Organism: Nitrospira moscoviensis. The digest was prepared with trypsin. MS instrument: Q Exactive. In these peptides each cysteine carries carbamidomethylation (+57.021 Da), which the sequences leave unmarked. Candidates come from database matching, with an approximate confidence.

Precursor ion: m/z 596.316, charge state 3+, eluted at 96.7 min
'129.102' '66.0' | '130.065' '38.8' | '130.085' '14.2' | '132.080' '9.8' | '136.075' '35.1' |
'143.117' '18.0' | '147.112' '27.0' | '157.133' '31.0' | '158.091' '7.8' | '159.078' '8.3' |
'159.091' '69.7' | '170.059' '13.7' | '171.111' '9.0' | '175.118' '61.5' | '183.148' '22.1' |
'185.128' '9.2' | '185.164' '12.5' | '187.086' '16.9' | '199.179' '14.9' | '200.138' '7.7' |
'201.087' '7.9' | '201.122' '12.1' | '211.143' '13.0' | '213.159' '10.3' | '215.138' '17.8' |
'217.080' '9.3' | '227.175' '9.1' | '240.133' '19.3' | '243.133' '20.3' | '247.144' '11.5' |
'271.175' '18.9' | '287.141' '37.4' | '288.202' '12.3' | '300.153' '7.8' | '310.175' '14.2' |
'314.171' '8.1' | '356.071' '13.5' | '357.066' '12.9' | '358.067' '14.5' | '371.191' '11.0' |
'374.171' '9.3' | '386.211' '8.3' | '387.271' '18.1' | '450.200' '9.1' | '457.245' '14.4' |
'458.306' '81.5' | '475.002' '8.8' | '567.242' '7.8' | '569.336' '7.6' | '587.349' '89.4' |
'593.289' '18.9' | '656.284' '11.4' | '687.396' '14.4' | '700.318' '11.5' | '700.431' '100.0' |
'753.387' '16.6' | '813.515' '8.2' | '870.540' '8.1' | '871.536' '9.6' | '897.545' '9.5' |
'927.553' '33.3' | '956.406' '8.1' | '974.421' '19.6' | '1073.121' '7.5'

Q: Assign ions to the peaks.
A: y1 +R at 175.118, y2 +L at 288.202, y3 +V at 387.271, y4 +A at 458.306, y5 +E at 587.349, y6 +L at 700.431, y7 +I at 813.515, y8 +G at 870.540, y9 +G at 927.553, b9 at 974.421, y1-17 at 158.091, y2-17 at 271.175, y5-18 at 569.336, b2-18 at 240.133, b6-18 at 656.284, b8-18^2 at 450.200, b9-18 at 956.406, internal GI-28 at 143.117, internal GI at 171.111, internal VL-28 at 185.164, internal IL-28 at 199.179, internal EA at 201.087, internal VL at 213.159, internal LE-28 at 215.138, internal TD at 217.080, internal IL at 227.175, internal LE at 243.133, internal EAV at 300.153, internal LEA at 314.171, immonium W at 159.091

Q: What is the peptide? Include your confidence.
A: EKTDEAWGGILEAVLR, firm